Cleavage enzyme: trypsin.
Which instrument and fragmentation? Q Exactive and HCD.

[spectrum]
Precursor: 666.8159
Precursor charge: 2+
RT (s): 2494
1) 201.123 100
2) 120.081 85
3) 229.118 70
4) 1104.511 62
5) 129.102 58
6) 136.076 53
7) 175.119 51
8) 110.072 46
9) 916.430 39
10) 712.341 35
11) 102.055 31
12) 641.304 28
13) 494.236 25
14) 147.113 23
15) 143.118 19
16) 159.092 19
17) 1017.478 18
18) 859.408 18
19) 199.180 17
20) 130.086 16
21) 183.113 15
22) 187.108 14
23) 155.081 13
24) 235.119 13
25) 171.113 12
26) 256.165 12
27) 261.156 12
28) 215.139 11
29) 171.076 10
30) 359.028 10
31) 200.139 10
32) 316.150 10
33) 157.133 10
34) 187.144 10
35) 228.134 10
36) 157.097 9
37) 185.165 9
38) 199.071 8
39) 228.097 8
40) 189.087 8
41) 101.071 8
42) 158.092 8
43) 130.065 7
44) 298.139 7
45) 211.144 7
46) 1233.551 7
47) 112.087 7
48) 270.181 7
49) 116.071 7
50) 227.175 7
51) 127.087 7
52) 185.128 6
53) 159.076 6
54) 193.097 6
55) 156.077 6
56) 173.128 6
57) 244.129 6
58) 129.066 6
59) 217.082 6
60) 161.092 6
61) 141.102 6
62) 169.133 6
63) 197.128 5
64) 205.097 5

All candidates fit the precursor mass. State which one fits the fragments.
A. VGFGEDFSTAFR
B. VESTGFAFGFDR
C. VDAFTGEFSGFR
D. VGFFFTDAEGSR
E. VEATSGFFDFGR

Choice B, VESTGFAFGFDR. Per candidate, the matched b and y ions number 3 for A, 11 for B, 2 for C, 3 for D and 6 for E.

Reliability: very high
Peak annotations: 102.055 imm E, 112.087 imm R-NH3, 120.081 imm F, 158.092 y1-NH3, 159.076 int TG, 161.092 int ST-CO, 171.076 int ST-H2O, 175.119 y1, 189.087 int ST, 199.071 int ES-H2O, 201.123 a2, 205.097 int GF, 217.082 int ES, 229.118 b2, 298.139 b3-H2O, 316.150 b3, 494.236 y4, 641.304 y5, 712.341 y6, 859.408 y7, 916.430 y8, 1017.478 y9, 1104.511 y10, 1233.551 y11